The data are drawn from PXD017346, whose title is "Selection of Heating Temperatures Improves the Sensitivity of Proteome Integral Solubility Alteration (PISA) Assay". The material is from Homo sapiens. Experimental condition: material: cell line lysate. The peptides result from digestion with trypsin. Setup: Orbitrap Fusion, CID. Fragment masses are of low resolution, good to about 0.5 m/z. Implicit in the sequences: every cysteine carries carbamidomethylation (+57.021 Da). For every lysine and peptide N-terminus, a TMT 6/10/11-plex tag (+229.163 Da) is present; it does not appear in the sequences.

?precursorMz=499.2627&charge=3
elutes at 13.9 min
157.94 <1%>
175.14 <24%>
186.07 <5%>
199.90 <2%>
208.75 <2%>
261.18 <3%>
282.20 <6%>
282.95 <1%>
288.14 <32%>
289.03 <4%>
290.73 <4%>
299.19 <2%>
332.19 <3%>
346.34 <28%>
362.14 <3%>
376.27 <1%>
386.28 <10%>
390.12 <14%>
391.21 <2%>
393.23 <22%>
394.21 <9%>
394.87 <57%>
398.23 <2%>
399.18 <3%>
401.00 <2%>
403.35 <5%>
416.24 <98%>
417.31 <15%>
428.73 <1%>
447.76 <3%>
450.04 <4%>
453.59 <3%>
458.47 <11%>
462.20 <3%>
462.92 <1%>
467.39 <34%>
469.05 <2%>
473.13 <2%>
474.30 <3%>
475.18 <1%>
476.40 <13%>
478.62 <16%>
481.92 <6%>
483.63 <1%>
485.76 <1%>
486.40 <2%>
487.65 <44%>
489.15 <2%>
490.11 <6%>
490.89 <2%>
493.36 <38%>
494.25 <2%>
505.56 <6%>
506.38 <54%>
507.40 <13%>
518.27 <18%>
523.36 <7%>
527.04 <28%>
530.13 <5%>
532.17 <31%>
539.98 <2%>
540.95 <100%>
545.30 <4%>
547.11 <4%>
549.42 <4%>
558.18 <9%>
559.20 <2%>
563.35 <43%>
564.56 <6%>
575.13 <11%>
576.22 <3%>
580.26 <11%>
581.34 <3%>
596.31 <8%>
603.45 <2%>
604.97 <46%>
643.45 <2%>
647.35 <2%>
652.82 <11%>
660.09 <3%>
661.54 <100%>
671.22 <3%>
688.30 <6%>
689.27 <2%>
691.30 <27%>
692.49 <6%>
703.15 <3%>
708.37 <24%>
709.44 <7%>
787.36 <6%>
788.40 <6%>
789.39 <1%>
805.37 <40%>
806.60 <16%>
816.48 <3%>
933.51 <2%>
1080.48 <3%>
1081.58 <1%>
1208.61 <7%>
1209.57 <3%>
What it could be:
1. YLGQD[-18.0106]YEQLR - very likely, 90%
Modifications: dehydration on D5; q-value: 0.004; Protein match: Calpain-1 catalytic subunit (CAPN1, P07384); Protein positions: 37-46; Protein's organism: Homo sapiens; Precursor neutral mass: 1494.766 Da
Fragment assignments:
| m/z | ion |
|---|---|
| 175.14 | y1 |
| 288.14 | y2 |
| 416.24 | y3 |
| 208.75 | y3 2+ |
| 708.37 | y5 |
| 805.37 | y6 |
| 403.35 | y6 2+ |
| 467.39 | y7 2+ |
| 393.23 | b1 |
| 506.38 | b2 |
| 563.35 | b3 |
| 394.87 | b5 2+ |
| 476.40 | b6 2+ |
| 1080.48 | b7 |
| 540.95 | b7 2+ |
| 1208.61 | b8 |
| 604.97 | b8 2+ |
| 661.54 | b9 2+ |
| 398.23 | y3-H2O |
| 787.36 | y6-H2O |
| 346.34 | b4 2+ or y5-NH3 2+ |
| 652.82 | b9-H2O 2+ or b9-NH3 2+ |
| 691.30 | b4 or y5-NH3 |
| 493.36 | precursor-H2O 3+ |
| 417.31 | y3 M+1 |
| 507.40 | b2 M+1 |
| 709.44 | y5 M+1 |
| 1081.58 | b7 M+1 |
| 1209.57 | b8 M+1 |